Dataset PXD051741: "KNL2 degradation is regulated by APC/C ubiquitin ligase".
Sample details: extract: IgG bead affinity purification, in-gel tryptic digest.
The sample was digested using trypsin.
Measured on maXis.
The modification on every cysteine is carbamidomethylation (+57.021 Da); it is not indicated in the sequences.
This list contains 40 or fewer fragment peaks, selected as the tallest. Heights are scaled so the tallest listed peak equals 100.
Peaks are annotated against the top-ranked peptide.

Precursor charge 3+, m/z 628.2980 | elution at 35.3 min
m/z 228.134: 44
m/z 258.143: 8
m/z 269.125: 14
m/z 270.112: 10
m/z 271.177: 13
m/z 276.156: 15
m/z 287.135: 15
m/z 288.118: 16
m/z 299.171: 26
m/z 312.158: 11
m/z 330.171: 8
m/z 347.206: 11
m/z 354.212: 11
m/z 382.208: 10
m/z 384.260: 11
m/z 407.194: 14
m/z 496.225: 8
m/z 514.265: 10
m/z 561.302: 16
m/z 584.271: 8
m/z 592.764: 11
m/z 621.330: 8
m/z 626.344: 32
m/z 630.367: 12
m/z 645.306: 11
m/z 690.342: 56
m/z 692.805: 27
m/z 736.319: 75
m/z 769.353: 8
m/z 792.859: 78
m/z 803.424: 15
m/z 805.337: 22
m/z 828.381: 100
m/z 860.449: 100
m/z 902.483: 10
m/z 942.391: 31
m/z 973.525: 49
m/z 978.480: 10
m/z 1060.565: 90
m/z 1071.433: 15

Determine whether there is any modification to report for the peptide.
The answer is no.

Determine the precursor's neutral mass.
With 1.00728 as the proton mass, (m/z − 1.00728) × 3 = 1881.872 Da.

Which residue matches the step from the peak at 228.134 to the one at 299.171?
The spacing comes out at 71.037. That corresponds to alanine (A), residue mass 71.037.

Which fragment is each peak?
276.156 -> y2 +EK | 407.194 -> y3 +M | 645.306 -> y5 +TH | 805.337 -> y6 +C | 942.391 -> y7 +H | 1071.433 -> y8 +E | 592.764 -> y9²⁺ +L | 692.805 -> y11²⁺ +EA | 736.319 -> y12²⁺ +S | 792.859 -> y13²⁺ +L | 828.381 -> y14²⁺ +A | 228.134 -> b3 +GGI | 299.171 -> b4 +A | 258.143 -> y2-H2O | 271.177 -> a4 | 288.118 -> int(SEA)

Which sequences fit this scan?
#1 GGIALSEALEHCTHMEK (prob. 0.99)